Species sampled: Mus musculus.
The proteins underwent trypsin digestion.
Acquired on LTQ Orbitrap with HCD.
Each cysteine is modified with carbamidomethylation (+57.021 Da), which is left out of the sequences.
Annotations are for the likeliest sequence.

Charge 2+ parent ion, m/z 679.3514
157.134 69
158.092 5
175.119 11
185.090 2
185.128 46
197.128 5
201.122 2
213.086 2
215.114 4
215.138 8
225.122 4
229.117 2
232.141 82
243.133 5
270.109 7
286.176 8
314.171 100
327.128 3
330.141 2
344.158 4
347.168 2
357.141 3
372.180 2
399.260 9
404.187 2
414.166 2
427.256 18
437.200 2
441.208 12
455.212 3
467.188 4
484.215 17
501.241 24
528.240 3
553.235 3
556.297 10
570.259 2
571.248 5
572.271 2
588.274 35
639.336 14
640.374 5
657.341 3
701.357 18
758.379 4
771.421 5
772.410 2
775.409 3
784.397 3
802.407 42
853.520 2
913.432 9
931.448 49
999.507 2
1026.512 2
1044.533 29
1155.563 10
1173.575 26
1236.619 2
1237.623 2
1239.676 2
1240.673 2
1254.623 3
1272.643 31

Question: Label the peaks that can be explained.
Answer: 175.119 = y1 +R, 232.141 = y2 +G, 347.168 = y3 +D, 404.187 = y4 +G, 501.241 = y5 +P, 588.274 = y6 +S, 701.357 = y7 +I, 802.407 = y8 +T, 931.448 = y9 +E, 1044.533 = y10 +I, 1173.575 = y11 +E, 1272.643 = y12 +V, 185.128 = b2 +[Dimethyl]-GV, 314.171 = b3 +E, 427.256 = b4 +I, 556.297 = b5 +E, 657.341 = b6 +T, 158.092 = y1-17, 215.114 = y2-17, 330.141 = y3-17, 484.215 = y5-17, 570.259 = y6-18, 571.248 = y6-17, 784.397 = y8-18, 913.432 = y9-18, 1026.512 = y10-18, 1155.563 = y11-18, 1254.623 = y12-18, 639.336 = b6-18, 157.134 = a2, 286.176 = a3, 399.260 = a4, 185.090 = internal-SP, 197.128 = internal-TI-18, 201.122 = internal-IS, 215.138 = internal-TI, 225.122 = internal-EI-18, 229.117 = internal-VE, 243.133 = internal-EI, 270.109 = internal-PGD, 327.128 = internal-PGDG, 357.141 = internal-SPGD

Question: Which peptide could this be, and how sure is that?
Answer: [Dimethyl]-GVEIETISPGDGR
Estimated confidence: good, 90%

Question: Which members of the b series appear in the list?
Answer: b2, b3, b4, b5 and b6.